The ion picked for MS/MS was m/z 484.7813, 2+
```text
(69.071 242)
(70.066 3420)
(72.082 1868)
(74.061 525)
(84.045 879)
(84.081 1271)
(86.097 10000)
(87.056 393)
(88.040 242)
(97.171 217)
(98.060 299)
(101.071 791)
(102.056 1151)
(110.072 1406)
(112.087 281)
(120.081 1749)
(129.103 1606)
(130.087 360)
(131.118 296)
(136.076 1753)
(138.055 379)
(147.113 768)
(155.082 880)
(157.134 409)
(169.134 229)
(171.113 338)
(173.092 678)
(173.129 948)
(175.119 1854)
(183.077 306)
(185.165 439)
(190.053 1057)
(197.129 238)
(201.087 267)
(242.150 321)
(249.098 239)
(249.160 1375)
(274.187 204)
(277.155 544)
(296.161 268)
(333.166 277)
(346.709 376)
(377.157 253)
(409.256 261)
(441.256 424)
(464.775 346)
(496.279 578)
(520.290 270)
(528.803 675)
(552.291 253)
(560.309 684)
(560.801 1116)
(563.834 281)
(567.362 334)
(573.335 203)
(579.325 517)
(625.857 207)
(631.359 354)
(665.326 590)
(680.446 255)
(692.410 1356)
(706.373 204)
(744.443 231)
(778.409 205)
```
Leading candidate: YIIEFKR
Assignment confidence: likely, 70%
Also possible: none of these, unlikely, 30%
Fragment annotation:
y1+ 175.119
y4+ 579.325
y5+ 692.410
y5++ 346.709
b2+ 277.155
a2+ 249.160
E-H2O immonium 84.045
K-NH3 immonium 84.081
L/I immonium 86.097
E immonium 102.056
R-NH3 immonium 112.087
F immonium 120.081
Y immonium 136.076

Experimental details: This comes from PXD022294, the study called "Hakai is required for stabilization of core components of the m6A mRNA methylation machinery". The sample is from Drosophila melanogaster. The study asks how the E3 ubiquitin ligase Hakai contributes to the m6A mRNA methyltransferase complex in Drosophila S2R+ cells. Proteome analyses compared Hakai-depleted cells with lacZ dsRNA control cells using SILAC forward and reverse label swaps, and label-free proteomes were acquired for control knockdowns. The protease here was trypsin. Measured on Q Exactive Plus (HCD).